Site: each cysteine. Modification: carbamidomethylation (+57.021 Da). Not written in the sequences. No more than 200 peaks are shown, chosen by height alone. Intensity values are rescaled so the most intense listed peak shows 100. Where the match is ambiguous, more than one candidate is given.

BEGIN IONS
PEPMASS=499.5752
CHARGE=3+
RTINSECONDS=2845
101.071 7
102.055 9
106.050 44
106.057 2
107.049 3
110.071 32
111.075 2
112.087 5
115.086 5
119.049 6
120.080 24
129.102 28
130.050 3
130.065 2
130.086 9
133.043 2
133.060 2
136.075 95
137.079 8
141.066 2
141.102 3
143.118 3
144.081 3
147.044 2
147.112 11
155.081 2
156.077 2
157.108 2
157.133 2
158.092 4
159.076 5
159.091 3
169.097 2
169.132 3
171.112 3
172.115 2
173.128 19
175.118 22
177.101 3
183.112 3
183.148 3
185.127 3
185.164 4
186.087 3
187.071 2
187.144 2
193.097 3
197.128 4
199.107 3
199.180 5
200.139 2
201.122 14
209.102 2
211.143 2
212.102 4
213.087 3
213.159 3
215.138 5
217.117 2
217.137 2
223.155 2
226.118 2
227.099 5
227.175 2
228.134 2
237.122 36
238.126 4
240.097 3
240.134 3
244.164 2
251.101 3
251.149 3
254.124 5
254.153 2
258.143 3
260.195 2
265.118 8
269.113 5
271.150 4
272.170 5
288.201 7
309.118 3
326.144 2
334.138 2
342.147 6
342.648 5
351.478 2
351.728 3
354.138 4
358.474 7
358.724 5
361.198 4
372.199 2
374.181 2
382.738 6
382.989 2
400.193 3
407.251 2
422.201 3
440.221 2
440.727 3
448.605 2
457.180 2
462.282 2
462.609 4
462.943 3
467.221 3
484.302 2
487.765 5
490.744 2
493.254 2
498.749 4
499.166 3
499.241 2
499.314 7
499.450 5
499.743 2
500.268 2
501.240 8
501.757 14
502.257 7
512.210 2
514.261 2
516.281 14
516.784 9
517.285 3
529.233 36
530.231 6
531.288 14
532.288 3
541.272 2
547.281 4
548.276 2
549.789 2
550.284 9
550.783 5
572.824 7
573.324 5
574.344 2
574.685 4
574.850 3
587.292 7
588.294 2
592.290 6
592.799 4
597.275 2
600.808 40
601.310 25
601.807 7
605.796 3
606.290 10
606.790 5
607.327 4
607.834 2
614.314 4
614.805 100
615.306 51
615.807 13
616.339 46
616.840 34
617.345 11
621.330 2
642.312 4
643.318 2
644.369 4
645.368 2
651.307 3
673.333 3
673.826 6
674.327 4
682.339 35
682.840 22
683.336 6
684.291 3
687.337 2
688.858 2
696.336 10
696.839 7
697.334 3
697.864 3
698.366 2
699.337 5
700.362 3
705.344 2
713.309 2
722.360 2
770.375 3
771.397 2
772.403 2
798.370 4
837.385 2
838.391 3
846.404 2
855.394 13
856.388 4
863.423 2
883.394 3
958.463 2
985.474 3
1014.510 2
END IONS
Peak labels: 102.055 [immonium E] | 106.050 [y1] | 112.087 [immonium R-NH3] | 120.080 [immonium F] | 136.075 [immonium Y] | 137.079 [immonium Y iso1] | 143.118 [int(LG-CO)] | 171.112 [int(LG)] | 199.107 [int(PE-CO)] | 227.099 [int(PE)] | 251.101 [y2-H2O] | 254.124 [b2-NH3] | 265.118 [b4++] | 269.113 [y2] | 271.150 [b2] | 361.198 [int(GFR)] | 372.199 [a3] | 400.193 [b3] | 501.240 [a4] | 501.757 [b8++] | 502.257 [b8++ iso1] | 512.210 [b4-NH3] | 529.233 [b4] | 541.272 [b9-H2O++] | 550.284 [b9++] | 550.783 [b9++ iso1] | 605.796 [b10-H2O++] | 606.290 [b10-NH3++] | 606.790 [b10-NH3++ iso1] | 614.805 [b10++] | 615.306 [b10++ iso1] | 615.807 [b10++ iso2] | 642.312 [b5] | 643.318 [b5 iso1] | 651.307 [y5] | 687.337 [b11-H2O++] | 696.336 [b11++] | 696.839 [b11++ iso1] | 699.337 [b6] | 798.370 [y6] | 837.385 [y7-H2O] | 846.404 [b7] | 855.394 [y7] | 985.474 [b8-NH3]
Best hit: NREELGFRPEYS, probability 99%
Modified residues: none | Elemental formula: C65H97N19O22 | Precursor mass error: -1.2 ppm | Bonds covered: 10 of 11 | Protein match: Poly [ADP-ribose] polymerase 1 (PARP1, P09874) | Position in protein: 166-177 | Peptide ends: one end was not made by the enzyme | Order not fixed by the main ion series: N1-R2

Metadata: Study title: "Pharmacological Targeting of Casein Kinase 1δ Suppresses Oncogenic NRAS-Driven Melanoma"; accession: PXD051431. The sample under study is from Homo sapiens. Experimental condition: material: cells; treatment: bait: FLAG-S-USP46; extract: tandem affinity purification (anti-FLAG then S-protein). The proteins underwent trypsin digestion. Precursors were fragmented using HCD; instrument: Q Exactive.